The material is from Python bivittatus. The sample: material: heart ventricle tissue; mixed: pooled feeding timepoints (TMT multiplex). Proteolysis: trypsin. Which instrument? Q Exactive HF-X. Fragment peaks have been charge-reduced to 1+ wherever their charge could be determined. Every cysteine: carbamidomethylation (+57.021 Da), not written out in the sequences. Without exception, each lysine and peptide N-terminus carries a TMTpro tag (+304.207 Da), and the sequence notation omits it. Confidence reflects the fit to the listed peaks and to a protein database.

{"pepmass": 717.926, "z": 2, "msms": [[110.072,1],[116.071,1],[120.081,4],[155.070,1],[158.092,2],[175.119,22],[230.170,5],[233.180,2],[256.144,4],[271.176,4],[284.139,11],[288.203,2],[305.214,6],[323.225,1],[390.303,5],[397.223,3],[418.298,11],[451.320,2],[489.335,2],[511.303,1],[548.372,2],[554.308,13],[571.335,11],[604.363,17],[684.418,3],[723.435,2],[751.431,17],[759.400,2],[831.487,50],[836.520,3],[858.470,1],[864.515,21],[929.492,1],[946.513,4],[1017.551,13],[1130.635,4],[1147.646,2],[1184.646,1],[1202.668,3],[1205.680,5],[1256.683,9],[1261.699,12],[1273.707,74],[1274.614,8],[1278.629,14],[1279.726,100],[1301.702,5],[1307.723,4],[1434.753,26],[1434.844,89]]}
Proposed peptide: IADFLPWIR
P(correct): 99%
Lower-ranked matches: none in contention
Mods: only the fixed ones | Species: Python bivittatus | Order not shown by the fragments: P6-W7
Ion assignments: 120.081 immonium F, 158.092 y1-NH3, 175.119 y1, 271.176 y2-NH3, 288.203 y2, 305.214 whole tag, 390.303 a1, 397.223 int LPW, 418.298 b1, 489.335 b2, 554.308 y4-NH3, 571.335 y4, 604.363 b3, 684.418 y5, 723.435 a4, 751.431 b4, 831.487 y6, 836.520 a5, 864.515 b5, 929.492 y7-NH3, 946.513 y7, 1017.551 y8, 1147.646 b7, 1434.844 prec